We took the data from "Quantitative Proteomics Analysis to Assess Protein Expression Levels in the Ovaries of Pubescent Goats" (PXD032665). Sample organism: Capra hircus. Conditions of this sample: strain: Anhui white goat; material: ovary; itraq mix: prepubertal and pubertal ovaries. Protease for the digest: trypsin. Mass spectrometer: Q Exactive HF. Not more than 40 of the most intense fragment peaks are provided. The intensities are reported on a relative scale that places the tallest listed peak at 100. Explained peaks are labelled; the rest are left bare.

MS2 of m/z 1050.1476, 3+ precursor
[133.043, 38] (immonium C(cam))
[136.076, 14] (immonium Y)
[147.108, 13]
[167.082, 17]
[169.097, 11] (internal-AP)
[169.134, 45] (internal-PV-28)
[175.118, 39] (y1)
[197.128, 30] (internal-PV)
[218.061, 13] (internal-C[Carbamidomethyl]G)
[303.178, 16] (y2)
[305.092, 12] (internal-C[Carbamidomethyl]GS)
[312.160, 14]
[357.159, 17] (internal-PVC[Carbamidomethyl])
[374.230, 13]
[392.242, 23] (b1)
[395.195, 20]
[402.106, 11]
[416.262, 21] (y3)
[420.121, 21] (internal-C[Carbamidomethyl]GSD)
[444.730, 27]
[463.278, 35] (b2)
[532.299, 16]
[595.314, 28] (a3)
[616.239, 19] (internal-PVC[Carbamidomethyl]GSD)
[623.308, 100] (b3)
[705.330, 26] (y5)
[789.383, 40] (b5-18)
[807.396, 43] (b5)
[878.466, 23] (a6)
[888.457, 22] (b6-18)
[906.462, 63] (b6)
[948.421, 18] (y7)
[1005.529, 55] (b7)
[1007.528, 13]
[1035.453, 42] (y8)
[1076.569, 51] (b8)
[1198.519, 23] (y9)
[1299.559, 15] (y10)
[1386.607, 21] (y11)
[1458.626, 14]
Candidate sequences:
1) [iTRAQ8plex]-SAC[Carbamidomethyl]PSVVAPVC[Carbamidomethyl]GSDASTYSNEC[Carbamidomethyl]ELQR | very high, 99%
Formula: C121[13C]7H206N37[15N]O48S3
Calculated mass: 3147.4214 Da
Precursor mass error: -0.1 ppm
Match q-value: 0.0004
From protein: Agrin (AGRN, A0A452DTQ8)
Location: 202-227
Precursor neutral mass: 3147.421 Da
Stretches of unproven order: P4-S5, P9-A15, N20-E21, C22-E23